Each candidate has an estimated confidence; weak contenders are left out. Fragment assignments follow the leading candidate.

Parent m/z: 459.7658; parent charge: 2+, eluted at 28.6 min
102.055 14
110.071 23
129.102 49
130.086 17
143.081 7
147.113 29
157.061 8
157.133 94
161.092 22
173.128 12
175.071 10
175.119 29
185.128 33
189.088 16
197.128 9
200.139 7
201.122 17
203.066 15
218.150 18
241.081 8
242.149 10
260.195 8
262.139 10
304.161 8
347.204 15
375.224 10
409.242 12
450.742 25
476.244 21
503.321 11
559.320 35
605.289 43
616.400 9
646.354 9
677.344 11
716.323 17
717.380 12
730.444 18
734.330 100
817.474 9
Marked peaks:
- y1 +K, 147.11
- y2 +D, 262.14
- y3 +L, 375.22
- y4 +K, 503.32
- y5 +L, 616.40
- y6 +N, 730.44
- y7 +S, 817.47
- y7^2+, 409.24
- b2 +TS, 189.09
- y1-18, 129.10
- y1-17, 130.09
- a2, 161.09
Peptide call: TSNLKLDK
Estimated probability: 99%
Modifications: none
Molecular formula: C39H71N11O14
Mass error: -1.2 ppm
Bonds covered: 7 of 7
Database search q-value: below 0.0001
From protein: Rho-associated protein kinase 1 (Rock1, P70335)
Protein positions: 455-462
Order not shown by the fragments: none
Likely also present: ALEEETAR, charge 2, m/z 459.73; its peaks: y1 175.12, b2 185.13, y3 347.20, y4 476.24, y5 605.29, y6 734.33

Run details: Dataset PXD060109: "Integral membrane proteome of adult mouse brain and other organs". The biological source of the sample is Mus musculus. The sample: genotype: wild type; material: spleen; extract: integral membrane fraction (carbonate-extracted); time: adult. Digestion was done with trypsin.